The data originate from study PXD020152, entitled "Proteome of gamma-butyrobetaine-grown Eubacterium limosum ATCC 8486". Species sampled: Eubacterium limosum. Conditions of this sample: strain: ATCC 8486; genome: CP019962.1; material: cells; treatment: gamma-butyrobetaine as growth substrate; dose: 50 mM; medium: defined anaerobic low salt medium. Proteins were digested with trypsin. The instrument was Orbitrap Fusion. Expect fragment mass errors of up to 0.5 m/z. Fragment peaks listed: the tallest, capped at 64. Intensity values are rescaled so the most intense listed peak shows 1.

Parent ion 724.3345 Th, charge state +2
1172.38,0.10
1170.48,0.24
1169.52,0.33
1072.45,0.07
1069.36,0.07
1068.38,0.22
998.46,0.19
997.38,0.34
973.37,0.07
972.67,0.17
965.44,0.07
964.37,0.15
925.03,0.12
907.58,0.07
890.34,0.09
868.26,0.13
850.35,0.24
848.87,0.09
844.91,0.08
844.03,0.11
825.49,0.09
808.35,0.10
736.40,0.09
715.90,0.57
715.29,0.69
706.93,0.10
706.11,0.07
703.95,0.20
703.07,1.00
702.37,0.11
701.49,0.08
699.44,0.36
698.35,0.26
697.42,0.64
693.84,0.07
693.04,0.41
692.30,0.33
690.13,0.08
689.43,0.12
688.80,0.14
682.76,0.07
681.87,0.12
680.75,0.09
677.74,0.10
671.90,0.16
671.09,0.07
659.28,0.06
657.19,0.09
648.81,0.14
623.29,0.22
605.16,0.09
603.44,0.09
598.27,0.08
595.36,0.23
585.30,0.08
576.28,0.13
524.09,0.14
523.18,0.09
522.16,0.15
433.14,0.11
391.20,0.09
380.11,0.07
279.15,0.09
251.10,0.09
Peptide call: MFTAFNLTMDEK, 99%
Chemical formula: C64H98N14O20S2; Matched intensity: 34%; Bond coverage: 10 of 11; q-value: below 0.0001; Protein: Toll/interleukin-1 receptor domain-containing protein (B2M23_09290, A0AAC9W2I4); Species: Eubacterium limosum; Stretches of unproven order: E11-K12
Marked peaks: 251.10 is a2; 279.15 is b2; 380.11 is b3; 391.20 is y3; 433.14 is b4-H2O; 522.16 is y4; 585.30 is y10++; 598.27 is b5; 623.29 is y5; 659.28 is y11++; 715.29 is prec-H2O++; 736.40 is y6; 808.35 is b7-NH3; 825.49 is b7; 850.35 is y7; 997.38 is y8; 998.46 is y8 isotope; 1068.38 is y9; 1069.36 is y9 isotope; 1169.52 is y10; 1170.48 is y10 isotope; 1172.38 is b10